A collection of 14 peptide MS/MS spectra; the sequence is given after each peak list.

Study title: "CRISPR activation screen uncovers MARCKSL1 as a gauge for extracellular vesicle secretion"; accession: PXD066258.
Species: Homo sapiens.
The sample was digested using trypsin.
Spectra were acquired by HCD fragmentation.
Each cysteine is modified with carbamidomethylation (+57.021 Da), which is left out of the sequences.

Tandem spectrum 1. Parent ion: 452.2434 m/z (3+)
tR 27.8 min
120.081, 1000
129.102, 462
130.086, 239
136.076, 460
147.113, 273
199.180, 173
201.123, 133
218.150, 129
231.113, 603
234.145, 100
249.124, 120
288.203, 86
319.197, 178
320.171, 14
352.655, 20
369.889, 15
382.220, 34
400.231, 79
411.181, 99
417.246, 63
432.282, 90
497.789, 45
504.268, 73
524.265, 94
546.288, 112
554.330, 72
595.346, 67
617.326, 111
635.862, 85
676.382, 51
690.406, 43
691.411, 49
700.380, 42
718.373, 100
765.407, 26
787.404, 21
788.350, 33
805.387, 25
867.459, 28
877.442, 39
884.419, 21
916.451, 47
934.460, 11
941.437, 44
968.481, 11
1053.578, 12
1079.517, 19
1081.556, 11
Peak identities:
- 288.203: y2 +LR
- 417.246: y3 +E
- 546.288: y4 +E
- 617.326: y5 +A
- 718.373: y6 +T
- 411.181: b3 +LHC
- 524.265: b4 +L
Suggested sequence: LHCLLTAEELR (0.90)

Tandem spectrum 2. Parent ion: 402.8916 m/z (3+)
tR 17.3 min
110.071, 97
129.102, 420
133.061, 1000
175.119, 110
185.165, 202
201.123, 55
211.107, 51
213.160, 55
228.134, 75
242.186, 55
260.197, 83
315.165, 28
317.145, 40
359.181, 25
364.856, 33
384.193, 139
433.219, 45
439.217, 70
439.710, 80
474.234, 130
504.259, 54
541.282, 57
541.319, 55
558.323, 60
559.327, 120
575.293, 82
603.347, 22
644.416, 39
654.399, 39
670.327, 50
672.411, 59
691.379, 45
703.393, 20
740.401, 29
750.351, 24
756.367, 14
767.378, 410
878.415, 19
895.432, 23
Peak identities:
- 175.119: y1 +R
- 541.282: y4 +TQH
- 670.327: y5 +E
- 767.378: y6 +P
- 384.193: y6++
- 895.432: y7 +Q
- 213.160: b2 +IV
- 750.351: y6-NH3
- 878.415: y7-NH3
- 439.217: y7-H2O++
- 439.710: y7-NH3++
- 185.165: a2
- 110.071: imm H
Suggested sequence: IVVQPETQHR (0.99)

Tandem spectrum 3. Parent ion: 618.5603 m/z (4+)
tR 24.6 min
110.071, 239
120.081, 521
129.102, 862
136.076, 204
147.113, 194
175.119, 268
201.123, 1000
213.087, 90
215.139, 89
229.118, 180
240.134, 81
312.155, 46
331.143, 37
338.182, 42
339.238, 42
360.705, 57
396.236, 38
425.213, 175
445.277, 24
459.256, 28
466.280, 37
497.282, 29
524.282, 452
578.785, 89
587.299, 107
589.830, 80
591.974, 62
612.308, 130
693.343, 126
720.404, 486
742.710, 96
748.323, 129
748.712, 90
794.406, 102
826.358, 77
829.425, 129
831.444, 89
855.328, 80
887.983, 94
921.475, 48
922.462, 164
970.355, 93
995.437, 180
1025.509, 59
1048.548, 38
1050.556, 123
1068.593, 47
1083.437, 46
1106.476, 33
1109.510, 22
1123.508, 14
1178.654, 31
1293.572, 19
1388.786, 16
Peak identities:
- 175.119: y1 +R
- 338.182: y2 +Y
- 425.213: y3 +S
- 524.282: y4 +V
- 720.404: y6 +PV
- 360.705: y6++
- 922.462: y8 +SD
- 1050.556: y9 +K
- 1178.654: y10 +K
- 589.830: y10++
- 1388.786: y12 +PI
- 229.118: b2 +DL
- 970.355: b8
- 1083.437: b9 +I
- 1293.572: b11 +PI
- 201.123: a2
- 213.087: int. DP
- 312.155: int. DPV
- 339.238: int. PIK
- 459.256: int. KKSD
- 110.071: imm H
- 136.076: imm Y
Suggested sequence: DLEEDHACIPIKKSDPVVSYR (0.99)

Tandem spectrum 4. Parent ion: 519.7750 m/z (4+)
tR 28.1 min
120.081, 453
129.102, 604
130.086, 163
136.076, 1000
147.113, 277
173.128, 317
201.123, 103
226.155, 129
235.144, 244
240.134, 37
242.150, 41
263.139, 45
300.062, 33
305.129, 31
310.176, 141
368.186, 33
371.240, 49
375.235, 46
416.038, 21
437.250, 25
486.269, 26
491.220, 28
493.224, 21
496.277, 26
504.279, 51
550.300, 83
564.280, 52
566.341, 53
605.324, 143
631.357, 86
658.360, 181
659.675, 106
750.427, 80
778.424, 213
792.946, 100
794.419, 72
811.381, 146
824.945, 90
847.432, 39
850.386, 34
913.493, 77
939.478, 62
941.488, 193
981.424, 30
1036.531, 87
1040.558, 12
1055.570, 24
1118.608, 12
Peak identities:
- 147.113: y1 +K
- 310.176: y2 +Y
- 496.277: y4 +SV
- 811.381: y7 +DEA
- 939.478: y8 +K
- 1036.531: y9 +P
- 605.324: y15+++
- 659.675: y16+++ +Y
- 263.139: b2 +VY
- 1040.558: b8
- 129.102: y1-H2O
- 130.086: y1-NH3
- 235.144: a2
- 226.155: int. PK
- 371.240: int. TIR
- 120.081: imm F
- 136.076: imm Y
Suggested sequence: VYTIRPYFPKDEASVYK (0.99)

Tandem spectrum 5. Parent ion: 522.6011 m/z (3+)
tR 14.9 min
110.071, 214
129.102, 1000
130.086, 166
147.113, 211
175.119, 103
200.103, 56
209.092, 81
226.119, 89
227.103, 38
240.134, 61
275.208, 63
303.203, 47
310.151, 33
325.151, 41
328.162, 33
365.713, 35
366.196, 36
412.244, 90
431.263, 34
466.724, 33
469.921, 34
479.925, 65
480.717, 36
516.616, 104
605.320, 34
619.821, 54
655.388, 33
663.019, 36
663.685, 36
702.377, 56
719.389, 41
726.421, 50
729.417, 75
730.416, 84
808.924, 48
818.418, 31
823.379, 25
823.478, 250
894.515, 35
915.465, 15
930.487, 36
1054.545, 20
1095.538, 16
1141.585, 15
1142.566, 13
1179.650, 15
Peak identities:
- 147.113: y1 +K
- 655.388: y6
- 726.421: y7 +A
- 823.478: y8 +P
- 412.244: y8++
- 894.515: y9 +A
- 1054.545: y10 +C
- 1141.585: y11 +S
- 619.821: y12++ +P
- 200.103: b2 +QA
- 328.162: b3 +Q
- 129.102: y1-H2O
- 130.086: y1-NH3
- 310.151: b3-H2O
- 240.134: int. APA
Suggested sequence: QAQPSCAPASRPPAK (0.99)

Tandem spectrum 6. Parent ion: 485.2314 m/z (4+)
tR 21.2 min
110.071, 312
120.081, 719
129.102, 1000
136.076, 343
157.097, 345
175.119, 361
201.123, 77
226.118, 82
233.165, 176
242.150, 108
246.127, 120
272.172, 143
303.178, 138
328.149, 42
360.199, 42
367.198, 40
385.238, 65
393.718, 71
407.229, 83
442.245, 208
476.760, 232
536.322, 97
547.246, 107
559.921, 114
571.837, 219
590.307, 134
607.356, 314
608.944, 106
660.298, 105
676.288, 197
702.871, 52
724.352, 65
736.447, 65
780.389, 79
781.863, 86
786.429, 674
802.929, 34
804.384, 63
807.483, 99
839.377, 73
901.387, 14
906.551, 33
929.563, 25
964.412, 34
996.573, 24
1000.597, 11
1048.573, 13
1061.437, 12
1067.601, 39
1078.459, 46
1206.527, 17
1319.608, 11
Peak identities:
- 175.119: y1 +R
- 303.178: y2 +Q
- 547.246: y4 +DE
- 676.288: y5 +E
- 804.384: y6 +K
- 964.412: y7 +C
- 1078.459: y8 +N
- 1319.608: y10 +LQ
- 660.298: y10++
- 724.352: y11++ +K
- 781.863: y12++ +D
- 839.377: y13++ +D
- 559.921: y13+++
- 608.944: y14+++ +F
- 1061.437: y8-NH3
- 233.165: a2
- 120.081: imm F
Suggested sequence: LFDDKLQNCKEDEQR (0.99)

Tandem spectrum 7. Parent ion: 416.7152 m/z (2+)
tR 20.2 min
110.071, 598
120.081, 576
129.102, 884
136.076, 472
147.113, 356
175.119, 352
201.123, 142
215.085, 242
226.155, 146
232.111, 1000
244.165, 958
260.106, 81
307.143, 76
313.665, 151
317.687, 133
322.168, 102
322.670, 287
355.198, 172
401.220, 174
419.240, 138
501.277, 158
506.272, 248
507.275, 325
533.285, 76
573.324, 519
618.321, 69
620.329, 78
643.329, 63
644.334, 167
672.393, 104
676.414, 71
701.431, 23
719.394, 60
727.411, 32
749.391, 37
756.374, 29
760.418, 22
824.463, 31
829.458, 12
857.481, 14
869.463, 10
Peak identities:
- 147.113: y1 +K
- 244.165: y2 +P
- 573.324: y5 +SLE
- 672.393: y6 +V
- 260.106: b2 +CV
- 129.102: y1-H2O
- 226.155: y2-H2O
- 355.198: y3-H2O
- 232.111: a2
Suggested sequence: CVSLEPK (0.90)

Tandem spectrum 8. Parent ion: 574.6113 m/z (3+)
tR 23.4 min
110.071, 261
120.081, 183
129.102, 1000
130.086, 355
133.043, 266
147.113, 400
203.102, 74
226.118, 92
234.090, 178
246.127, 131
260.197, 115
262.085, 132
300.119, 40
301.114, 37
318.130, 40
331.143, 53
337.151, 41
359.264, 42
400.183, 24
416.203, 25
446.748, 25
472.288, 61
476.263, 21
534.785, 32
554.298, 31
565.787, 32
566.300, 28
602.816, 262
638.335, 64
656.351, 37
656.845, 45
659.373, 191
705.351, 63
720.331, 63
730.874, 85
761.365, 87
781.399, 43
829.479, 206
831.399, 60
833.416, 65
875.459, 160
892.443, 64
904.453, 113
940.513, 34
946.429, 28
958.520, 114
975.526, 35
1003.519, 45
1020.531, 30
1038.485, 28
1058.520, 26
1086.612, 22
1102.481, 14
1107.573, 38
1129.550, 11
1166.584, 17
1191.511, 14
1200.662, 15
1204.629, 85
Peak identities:
- 147.113: y1 +K
- 260.197: y2 +L
- 359.264: y3 +V
- 659.373: y6 +GNE
- 829.479: y8 +GL
- 958.520: y9 +E
- 1086.612: y10 +K
- 1200.662: y11 +N
- 730.874: y13++ +ME
- 781.399: y14++ +T
- 262.085: b2 +CT
- 129.102: y1-H2O
- 130.086: y1-NH3
- 940.513: y9-H2O
- 656.351: y12-H2O++
- 656.845: y12-NH3++
- 133.043: a1
- 234.090: a2
- 301.114: int. GNE
- 400.183: int. GNEV
Suggested sequence: CTMENKEGLGNEVLK (0.99)

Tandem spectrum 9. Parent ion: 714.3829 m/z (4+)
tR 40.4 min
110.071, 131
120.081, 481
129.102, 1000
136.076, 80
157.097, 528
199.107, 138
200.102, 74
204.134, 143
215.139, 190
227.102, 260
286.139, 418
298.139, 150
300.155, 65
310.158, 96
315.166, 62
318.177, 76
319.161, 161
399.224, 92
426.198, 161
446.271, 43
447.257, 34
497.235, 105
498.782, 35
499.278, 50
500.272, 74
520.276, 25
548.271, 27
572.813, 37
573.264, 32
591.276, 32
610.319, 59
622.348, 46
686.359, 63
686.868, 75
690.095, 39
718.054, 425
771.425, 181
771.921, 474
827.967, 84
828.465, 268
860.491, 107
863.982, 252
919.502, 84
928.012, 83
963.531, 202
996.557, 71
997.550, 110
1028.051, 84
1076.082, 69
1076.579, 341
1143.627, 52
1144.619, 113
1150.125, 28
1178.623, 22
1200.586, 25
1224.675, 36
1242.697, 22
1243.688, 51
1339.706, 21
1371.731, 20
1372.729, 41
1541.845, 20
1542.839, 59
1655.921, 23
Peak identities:
- 204.134: y2 +GK
- 318.177: y3 +N
- 446.271: y4 +K
- 996.557: y10
- 498.782: y10++
- 1143.627: y11 +F
- 1242.697: y12 +V
- 1371.731: y13 +E
- 1541.845: y15 +GL
- 771.425: y15++
- 827.967: y16++ +L
- 1076.082: y21++
- 157.097: b2 +GV
- 286.139: b3 +E
- 399.224: b4 +I
- 500.272: b5 +T
- 1200.586: b12
- 1224.675: y12-H2O
- 129.102: a2
- 199.107: int. PE-CO
- 200.102: int. AQ
- 215.139: int. IT
- 227.102: int. PE
- 298.139: int. PEA
- 300.155: int. GLE
- 426.198: int. PEAQ
- 497.235: int. PEAQA
- 610.319: int. PEAQAL
- 110.071: imm H
- 120.081: imm F
Suggested sequence: GVEITGFPEAQALGLEVFHAGTALKNGK (0.99)

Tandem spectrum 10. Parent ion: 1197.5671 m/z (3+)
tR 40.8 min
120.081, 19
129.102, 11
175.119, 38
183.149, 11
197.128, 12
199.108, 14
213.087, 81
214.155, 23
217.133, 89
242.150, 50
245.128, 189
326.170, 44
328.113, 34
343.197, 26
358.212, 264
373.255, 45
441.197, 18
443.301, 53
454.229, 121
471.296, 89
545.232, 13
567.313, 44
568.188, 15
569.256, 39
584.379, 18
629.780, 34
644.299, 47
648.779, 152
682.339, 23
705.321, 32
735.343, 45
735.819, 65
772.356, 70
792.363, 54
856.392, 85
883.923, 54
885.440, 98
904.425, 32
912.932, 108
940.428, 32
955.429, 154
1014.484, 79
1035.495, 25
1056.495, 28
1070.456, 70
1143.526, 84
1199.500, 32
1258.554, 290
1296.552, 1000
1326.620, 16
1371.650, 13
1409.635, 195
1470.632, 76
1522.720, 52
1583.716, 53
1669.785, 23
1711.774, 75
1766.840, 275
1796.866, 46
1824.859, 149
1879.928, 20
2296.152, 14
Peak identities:
- 175.119: y1 +R
- 373.255: y3 +VV
- 735.343: y6 +SCD
- 955.429: y8 +GY
- 1070.456: y9 +D
- 1199.500: y10 +E
- 1296.552: y11 +P
- 648.779: y11++
- 1409.635: y12 +L
- 705.321: y12++
- 1522.720: y13 +L
- 1669.785: y14 +F
- 1766.840: y15 +P
- 883.923: y15++
- 1879.928: y16 +L
- 545.232: b5
- 644.299: b6 +V
- 772.356: b7 +Q
- 885.440: b8 +L
- 1014.484: b9 +E
- 1143.526: b10 +E
- 1258.554: b11 +D
- 629.780: b11++
- 1470.632: b13 +PD
- 735.819: b13++
- 1583.716: b14 +L
- 792.363: b14++
- 1711.774: b15 +Q
- 856.392: b15++
- 1824.859: b16 +L
- 912.932: b16++
- 441.197: y7-NH3++
- 904.425: b16-NH3++
- 1796.866: a16
- 213.087: int. DP
- 214.155: int. QL-CO
- 217.133: int. PF-CO
- 242.150: int. QL
- 245.128: int. PF
- 326.170: int. PDL
- 328.113: int. DPD
- 358.212: int. LPF
- 454.229: int. PDLQ
- 471.296: int. LPFL
- 567.313: int. PDLQL
- 120.081: imm F
Suggested sequence: SDGREVQLEEDPDLQLPFLLPEDGYSCDVVR (0.99)

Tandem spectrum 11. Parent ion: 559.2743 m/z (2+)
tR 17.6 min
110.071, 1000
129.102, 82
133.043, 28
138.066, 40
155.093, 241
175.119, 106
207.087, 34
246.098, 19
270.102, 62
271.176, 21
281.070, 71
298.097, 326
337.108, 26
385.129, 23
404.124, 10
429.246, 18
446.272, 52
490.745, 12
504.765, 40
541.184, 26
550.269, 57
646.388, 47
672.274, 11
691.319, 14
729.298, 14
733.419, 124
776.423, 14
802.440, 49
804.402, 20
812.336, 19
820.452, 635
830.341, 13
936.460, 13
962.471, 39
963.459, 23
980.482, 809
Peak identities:
- 175.119: y1 +R
- 446.272: y4 +GTI
- 646.388: y6 +SI
- 733.419: y7 +S
- 820.452: y8 +S
- 980.482: y9 +C
- 490.745: y9++
- 298.097: b2 +HC
- 385.129: b3 +S
- 672.274: b6 +SSI
- 729.298: b7 +G
- 830.341: b8 +T
- 271.176: y2-NH3
- 429.246: y4-NH3
- 802.440: y8-H2O
- 962.471: y9-H2O
- 963.459: y9-NH3
- 541.184: b5-H2O
- 812.336: b8-H2O
- 270.102: a2
- 550.269: parent-H2O++
- 110.071: imm H
- 133.043: imm C(cam)
Suggested sequence: HCSSSIGTIR (0.99)

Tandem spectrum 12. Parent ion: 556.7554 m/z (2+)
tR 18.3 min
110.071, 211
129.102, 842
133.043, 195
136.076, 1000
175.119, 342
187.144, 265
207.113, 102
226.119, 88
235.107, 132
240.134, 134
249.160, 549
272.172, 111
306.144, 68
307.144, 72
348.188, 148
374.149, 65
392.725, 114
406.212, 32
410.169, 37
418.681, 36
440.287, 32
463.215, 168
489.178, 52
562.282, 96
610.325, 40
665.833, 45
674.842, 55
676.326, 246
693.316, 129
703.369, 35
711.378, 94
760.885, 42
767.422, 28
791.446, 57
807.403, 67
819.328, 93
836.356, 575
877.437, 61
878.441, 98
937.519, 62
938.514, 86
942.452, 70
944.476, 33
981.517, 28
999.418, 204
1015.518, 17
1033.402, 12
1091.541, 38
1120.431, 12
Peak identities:
- 348.188: y3 +SNK
- 463.215: y4 +D
- 562.282: y5 +V
- 676.326: y6 +N
- 836.356: y7 +C
- 418.681: y7++
- 999.418: y8 +Y
- 129.102: y1-H2O
- 819.328: y7-NH3
- 410.169: y7-NH3++
- 249.160: a2
- 374.149: int. CNV
- 489.178: int. CNVD
- 133.043: imm C(cam)
- 136.076: imm Y
Suggested sequence: LYCNVDSNK (0.99)

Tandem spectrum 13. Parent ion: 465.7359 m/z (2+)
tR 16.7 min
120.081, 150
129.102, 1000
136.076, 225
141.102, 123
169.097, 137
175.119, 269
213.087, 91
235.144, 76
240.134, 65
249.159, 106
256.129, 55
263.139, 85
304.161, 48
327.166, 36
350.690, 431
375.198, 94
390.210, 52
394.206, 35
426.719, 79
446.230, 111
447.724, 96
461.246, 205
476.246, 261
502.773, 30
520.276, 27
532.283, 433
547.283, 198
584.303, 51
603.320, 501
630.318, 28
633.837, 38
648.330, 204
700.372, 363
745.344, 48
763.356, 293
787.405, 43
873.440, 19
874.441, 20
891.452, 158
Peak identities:
- 175.119: y1 +R
- 390.210: y3 +QS
- 461.246: y4 +A
- 532.283: y5 +A
- 603.320: y6 +A
- 700.372: y7 +P
- 350.690: y7++
- 787.405: y8 +S
- 394.206: y8++
- 213.087: b2-H2O
- 240.134: int. PAA
- 256.129: int. SPA
- 327.166: int. SPAA
Suggested sequence: (+42.01)-TSPAAAQSR (0.99)

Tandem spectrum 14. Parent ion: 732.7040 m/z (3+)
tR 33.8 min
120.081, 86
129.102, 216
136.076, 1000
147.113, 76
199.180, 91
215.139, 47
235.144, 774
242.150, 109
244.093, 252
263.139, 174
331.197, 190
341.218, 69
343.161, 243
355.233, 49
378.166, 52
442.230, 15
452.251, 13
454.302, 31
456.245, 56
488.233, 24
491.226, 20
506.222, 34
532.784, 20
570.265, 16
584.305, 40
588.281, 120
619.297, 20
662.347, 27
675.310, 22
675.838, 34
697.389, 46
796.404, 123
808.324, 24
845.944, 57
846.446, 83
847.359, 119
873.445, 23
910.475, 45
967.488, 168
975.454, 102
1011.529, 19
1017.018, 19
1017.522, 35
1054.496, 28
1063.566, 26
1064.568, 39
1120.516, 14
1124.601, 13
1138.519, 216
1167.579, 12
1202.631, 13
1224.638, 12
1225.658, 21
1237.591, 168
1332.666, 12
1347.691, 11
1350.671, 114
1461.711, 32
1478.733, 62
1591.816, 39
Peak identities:
- 147.113: y1 +K
- 331.197: y3 +PS
- 491.226: y4 +C
- 588.281: y5 +P
- 675.310: y6 +S
- 847.359: y8 +DG
- 975.454: y9 +K
- 488.233: y9++
- 1138.519: y10 +Y
- 1237.591: y11 +V
- 619.297: y11++
- 1350.671: y12 +L
- 675.838: y12++
- 1478.733: y13 +Q
- 1591.816: y14 +L
- 796.404: y14++
- 845.944: y15++ +V
- 967.488: y17++ +DQ
- 1017.018: y18++ +V
- 263.139: b2 +YV
- 378.166: b3 +D
- 506.222: b4 +Q
- 129.102: y1-H2O
- 570.265: y5-H2O
- 1120.516: y10-H2O
- 1332.666: y12-H2O
- 1461.711: y13-NH3
- 235.144: a2
- 242.150: int. LQ
- 244.093: int. DQ
- 341.218: int. QVL
- 343.161: int. VDQ
- 355.233: int. LQL
- 442.230: int. VDQV
- 454.302: int. VLQL
- 456.245: int. DQVL
- 136.076: imm Y
- 846.446: y15++ 13C
- 1017.522: y18++ 13C
Suggested sequence: YVDQVLQLVYKDGSPCPSK (0.99)